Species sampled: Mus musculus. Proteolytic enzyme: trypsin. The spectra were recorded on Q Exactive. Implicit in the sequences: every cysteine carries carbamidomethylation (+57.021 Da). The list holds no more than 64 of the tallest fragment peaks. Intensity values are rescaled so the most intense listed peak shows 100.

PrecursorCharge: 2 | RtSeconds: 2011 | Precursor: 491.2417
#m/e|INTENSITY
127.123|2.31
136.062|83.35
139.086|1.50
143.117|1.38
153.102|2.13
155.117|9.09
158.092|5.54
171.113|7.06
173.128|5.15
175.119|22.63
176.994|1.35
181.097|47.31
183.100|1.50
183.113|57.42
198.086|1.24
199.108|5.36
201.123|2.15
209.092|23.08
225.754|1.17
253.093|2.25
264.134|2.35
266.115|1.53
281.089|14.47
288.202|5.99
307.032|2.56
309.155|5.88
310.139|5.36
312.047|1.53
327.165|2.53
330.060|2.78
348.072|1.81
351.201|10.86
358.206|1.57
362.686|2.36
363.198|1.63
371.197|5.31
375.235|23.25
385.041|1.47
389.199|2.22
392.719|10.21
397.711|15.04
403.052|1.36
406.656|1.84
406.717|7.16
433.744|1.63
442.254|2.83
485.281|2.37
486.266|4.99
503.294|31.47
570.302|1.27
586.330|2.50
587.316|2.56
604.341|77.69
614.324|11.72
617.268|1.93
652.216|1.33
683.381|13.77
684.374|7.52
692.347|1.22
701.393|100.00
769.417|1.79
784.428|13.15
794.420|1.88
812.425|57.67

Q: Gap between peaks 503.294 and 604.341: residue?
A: For a gap of 101.047, the match is threonine (T), with residue mass 101.048.

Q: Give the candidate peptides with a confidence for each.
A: {"VT(+79.97)PTQSLR": "99%"}

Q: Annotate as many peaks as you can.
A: 158.092 is y1-17, 171.113 is PT-28 internal, 173.128 is SL-28 internal, 175.119 is y1, 181.097 is PT-18 internal, 183.113 is b2-98, 199.108 is PT internal, 201.123 is SL internal, 253.093 is a2, 281.089 is b2, 288.202 is y2, 309.155 is PTQ-18 internal, 327.165 is PTQ internal, 351.201 is y6^2, 358.206 is y3-17, 375.235 is y3, 392.719 is y7-98^2, 442.254 is prec-98^2, 485.281 is y4-18, 486.266 is y4-17, 503.294 is y4, 586.330 is y5-18, 587.316 is y5-17, 604.341 is y5, 683.381 is y6-18, 701.393 is y6, 784.428 is y7-98

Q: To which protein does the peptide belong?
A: DNA replication licensing factor MCM4 (Mcm4, P49717), residues 18 to 25; it is shared, with other genes numbering 1.

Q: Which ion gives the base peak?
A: m/z 701.393: y6, the last 6 residues (PTQSLR), charge 1+.

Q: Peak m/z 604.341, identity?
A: m/z 604.341 is assigned as y5, that is, the last 5 residues (TQSLR), charge 1+.

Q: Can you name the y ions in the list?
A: y1, y2, y3, y4, y5 and y6.